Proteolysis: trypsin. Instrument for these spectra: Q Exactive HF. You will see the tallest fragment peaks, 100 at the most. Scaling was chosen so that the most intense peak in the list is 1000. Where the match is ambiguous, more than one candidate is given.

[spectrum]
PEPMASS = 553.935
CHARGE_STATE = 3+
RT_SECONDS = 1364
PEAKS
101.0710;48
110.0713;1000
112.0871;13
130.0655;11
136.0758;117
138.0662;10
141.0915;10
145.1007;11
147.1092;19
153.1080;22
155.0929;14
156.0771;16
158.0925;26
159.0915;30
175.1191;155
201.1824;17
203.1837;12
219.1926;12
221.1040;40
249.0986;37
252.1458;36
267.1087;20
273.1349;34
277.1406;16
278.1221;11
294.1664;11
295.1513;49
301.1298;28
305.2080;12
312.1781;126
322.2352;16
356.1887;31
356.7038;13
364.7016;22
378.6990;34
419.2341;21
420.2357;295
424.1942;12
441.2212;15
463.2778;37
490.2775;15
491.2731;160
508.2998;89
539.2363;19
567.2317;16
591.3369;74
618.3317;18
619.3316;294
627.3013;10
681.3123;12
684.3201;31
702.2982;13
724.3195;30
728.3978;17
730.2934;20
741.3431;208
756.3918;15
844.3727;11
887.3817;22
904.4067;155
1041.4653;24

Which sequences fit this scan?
{"[iTRAQ8plex]-DAQHYGGWEHR": "near certain"}

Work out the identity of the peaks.
101.0710 [immonium Q]; 110.0713 [immonium H]; 112.0871 [immonium R-NH3]; 136.0758 [immonium Y]; 158.0925 [y1-NH3]; 159.0915 [immonium W]; 175.1191 [y1]; 249.0986 [internal EH-H2O]; 267.1087 [internal EH]; 273.1349 [internal HY-CO]; 294.1664 [y2-H2O]; 295.1513 [y2-NH3]; 301.1298 [internal HY]; 312.1781 [y2]; 378.6990 [b4^2]; 420.2357 [b1]; 424.1942 [y3-NH3]; 441.2212 [y3]; 463.2778 [a2]; 491.2731 [b2]; 591.3369 [a3]; 619.3316 [b3]; 627.3013 [y4]; 684.3201 [y5]; 724.3195 [y6-NH3]; 728.3978 [a4]; 741.3431 [y6]; 756.3918 [b4]; 887.3817 [y7-NH3]; 904.4067 [y7]; 1041.4653 [y8]

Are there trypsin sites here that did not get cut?
None.